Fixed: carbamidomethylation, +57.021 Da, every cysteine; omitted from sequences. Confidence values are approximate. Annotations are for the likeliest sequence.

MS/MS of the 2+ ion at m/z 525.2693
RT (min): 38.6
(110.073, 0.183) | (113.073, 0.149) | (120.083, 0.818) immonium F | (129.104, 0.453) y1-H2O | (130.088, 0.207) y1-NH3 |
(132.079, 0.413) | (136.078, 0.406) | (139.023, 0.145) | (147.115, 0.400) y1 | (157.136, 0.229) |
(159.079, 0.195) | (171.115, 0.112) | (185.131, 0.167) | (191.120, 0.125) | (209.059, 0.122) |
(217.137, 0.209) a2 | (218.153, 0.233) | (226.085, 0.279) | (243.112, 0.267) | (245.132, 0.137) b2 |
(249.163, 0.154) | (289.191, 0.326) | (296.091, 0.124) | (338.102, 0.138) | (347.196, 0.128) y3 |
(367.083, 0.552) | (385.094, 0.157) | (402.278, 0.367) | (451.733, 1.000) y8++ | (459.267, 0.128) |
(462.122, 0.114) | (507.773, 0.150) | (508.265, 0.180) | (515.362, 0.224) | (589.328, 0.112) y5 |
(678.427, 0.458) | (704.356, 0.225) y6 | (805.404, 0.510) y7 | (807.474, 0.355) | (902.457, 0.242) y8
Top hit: FPTDIEAEK [firm, 99%]
Formula: C47H72N10O17
Error: +15.6 ppm
Explained intensity: 41%
Cleavages seen: 6 of 8
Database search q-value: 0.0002
From protein: GntR family transcriptional regulator (RAK27_00955, A0AAW9JL05)
Protein positions: 107-115
Species: Carnobacterium maltaromaticum

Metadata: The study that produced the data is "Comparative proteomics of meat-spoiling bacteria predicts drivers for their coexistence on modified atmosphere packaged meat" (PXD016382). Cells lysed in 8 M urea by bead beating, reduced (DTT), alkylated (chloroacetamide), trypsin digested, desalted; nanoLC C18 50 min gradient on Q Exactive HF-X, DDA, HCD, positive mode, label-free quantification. Experimental condition: material: bacterial cells; medium: meat simulation medium; time: exponential growth phase. Protease: trypsin. How were the spectra acquired? On Q Exactive HF-X, using HCD.